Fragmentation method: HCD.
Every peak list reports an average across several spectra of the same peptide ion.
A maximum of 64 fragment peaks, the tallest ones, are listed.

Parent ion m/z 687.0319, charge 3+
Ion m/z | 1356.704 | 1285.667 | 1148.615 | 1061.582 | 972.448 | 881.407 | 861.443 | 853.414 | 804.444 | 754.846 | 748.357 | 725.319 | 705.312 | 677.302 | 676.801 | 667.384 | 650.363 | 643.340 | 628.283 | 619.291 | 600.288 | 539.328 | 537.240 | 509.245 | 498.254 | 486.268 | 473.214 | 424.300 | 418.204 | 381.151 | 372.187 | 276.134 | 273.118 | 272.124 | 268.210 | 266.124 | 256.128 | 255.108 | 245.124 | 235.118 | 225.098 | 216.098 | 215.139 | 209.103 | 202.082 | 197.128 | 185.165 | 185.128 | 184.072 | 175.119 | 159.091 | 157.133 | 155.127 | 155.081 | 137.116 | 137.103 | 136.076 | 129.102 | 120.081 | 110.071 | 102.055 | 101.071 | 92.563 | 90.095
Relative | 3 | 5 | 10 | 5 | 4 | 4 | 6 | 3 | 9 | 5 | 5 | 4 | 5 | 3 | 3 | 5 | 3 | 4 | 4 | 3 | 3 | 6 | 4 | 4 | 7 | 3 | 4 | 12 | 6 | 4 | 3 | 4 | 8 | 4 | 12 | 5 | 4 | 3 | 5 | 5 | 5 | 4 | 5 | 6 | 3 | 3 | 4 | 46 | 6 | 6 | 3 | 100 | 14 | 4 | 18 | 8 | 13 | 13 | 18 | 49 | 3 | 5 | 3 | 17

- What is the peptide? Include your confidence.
  AIVGSGAFAHSSGIHQDGVLK[Label:13C(6)15N(2)] 99%

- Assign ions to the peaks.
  [(155.13, "y1"), (268.21, "y2"), (424.30, "y4"), (539.33, "y5"), (667.38, "y6"), (804.44, "y7"), (1061.58, "y10"), (1148.62, "y11"), (1285.67, "y12"), (643.34, "y12²⁺"), (1356.70, "y13"), (185.13, "b2"), (137.12, "y1-H2O"), (650.36, "y6-NH3"), (157.13, "a2"), (184.07, "internal GSG-H2O"), (202.08, "internal GSG"), (209.10, "internal AH"), (216.10, "internal SGA"), (225.10, "internal HS"), (266.12, "internal HQ"), (272.12, "internal DGV"), (273.12, "internal GSGA"), (276.13, "internal GAF"), (381.15, "internal HQD"), (101.07, "imm. Q"), (110.07, "imm. H"), (120.08, "imm. F")]

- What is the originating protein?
  2-isopropylmalate synthase (leuA, P09151), residues 286 to 306.